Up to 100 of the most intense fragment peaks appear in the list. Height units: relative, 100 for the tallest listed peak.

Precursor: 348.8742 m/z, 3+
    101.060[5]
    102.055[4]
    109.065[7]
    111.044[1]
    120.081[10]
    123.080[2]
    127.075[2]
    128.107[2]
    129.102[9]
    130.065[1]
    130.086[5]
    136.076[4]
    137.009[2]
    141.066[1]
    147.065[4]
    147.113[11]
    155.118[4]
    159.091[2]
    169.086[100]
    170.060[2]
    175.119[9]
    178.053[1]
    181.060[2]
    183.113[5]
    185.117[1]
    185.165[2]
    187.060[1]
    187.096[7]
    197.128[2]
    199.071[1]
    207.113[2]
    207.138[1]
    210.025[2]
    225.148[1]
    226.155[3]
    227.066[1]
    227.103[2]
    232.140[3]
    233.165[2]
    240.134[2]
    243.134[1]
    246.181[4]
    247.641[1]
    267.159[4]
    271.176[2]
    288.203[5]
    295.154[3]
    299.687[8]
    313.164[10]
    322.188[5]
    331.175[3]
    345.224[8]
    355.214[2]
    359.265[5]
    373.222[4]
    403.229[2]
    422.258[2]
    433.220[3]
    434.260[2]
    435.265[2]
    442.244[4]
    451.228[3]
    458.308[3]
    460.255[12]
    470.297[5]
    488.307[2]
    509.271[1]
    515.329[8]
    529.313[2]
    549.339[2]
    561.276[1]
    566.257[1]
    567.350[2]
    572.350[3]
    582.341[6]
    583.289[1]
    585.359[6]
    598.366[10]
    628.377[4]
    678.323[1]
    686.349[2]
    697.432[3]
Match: KPFSPELVK (99%)
PTMs: none
Precursor mass error: -0.7 ppm
Explained intensity: 25%
Identified fragments: 102.055 [immonium E] | 120.081 [immonium F] | 129.102 [y1-H2O] | 130.086 [y1-NH3] | 147.113 [y1] | 226.155 [b2] | 246.181 [y2] | 345.224 [a3] | 355.214 [b3-H2O] | 359.265 [y3] | 373.222 [b3] | 442.244 [b4-H2O] | 460.255 [b4] | 470.297 [y4-H2O] | 488.307 [y4] | 567.350 [y5-H2O] | 585.359 [y5] | 686.349 [b6]

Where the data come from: The sample originates from Nicotiana benthamiana. Experimental condition: material: leaf nuclear fractions and isolated Cajal bodies; extract: fluorescence-activated sorted nuclei and particles, crosslink reversed; method: label-free, Orbitrap Exploris 480, top20 HCD; pooled peak list. Proteins were cut into peptides with trypsin. Multiply charged fragments may be listed at their singly charged m/z, since the data were charge-deconvoluted.